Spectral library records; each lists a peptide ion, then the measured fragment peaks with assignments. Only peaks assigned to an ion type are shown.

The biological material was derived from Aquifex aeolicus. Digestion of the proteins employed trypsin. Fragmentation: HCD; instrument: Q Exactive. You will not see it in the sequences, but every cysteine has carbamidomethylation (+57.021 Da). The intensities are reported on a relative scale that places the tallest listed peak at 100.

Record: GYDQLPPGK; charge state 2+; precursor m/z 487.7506
183.149, 2 internal-LP-CO
193.097, 55 a2
204.134, 6 y2
211.144, 2 internal-LP
221.092, 14 b2
242.150, 1 internal-QL
244.092, 14 internal-DQ
252.134, 2 internal-PPG
279.097, 3 internal-YD
283.176, 1 y3-H2O
301.187, 23 y3
336.119, 8 b3
357.176, 2 internal-DQL
380.230, 5 y4-H2O
398.240, 100 y4
407.156, 1 internal-YDQ
464.178, 3 b4
511.323, 11 y5
549.271, 2 a5
559.251, 2 b5-H2O
577.262, 2 b5
622.357, 4 y6-NH3
639.384, 3 y6
737.389, 3 y7-NH3
754.409, 20 y7
Match confidence: 99%